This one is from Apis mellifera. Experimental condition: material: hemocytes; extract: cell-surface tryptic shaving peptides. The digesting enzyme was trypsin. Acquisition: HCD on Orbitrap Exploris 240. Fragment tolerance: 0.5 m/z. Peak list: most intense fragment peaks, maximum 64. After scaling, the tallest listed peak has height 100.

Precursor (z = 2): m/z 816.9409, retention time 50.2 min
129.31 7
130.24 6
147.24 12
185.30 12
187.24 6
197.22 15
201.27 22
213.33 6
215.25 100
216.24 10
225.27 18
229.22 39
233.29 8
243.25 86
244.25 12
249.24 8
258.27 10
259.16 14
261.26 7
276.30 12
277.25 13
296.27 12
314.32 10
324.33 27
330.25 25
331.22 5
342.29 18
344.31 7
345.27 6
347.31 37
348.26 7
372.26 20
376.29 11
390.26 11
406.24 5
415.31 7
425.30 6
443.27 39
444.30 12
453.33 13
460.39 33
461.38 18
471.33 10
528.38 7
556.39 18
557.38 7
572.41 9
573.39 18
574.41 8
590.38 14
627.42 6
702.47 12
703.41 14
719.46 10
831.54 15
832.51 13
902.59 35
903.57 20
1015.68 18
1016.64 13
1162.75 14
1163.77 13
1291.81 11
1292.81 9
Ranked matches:
* ELVEFLAEEIIAEK | high, 99%
Elemental formula: C75H121N15O25; Explained intensity: 64%; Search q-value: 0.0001; From protein: Complement component 1 Q subcomponent-binding protein, mitochondrial (413762, A0A7M7R724); Neutral mass: 1631.867 Da
Fragment matches: y1-H2O (129.31), y1 (147.24), a2 (215.25), b2-H2O (225.27), b2 (243.25), y2-H2O (258.27), y2-NH3 (259.16), y2 (276.30), a3 (314.32), b3-H2O (324.33), y3-NH3 (330.25), b3 (342.29), y3 (347.31), b4-H2O (453.33), y4 (460.39), b4 (471.33), y5-NH3 (556.39), y5-NH3 isotope (557.38), y5 (573.39), y5 isotope (574.41), a5 (590.38), y6 (702.47), a6 (703.41), y7 (831.54), y8 (902.59), y8 isotope (903.57), y9 (1015.68), y9 isotope (1016.64), y10 (1162.75), y10 isotope (1163.77), y11 (1291.81), y11 isotope (1292.81)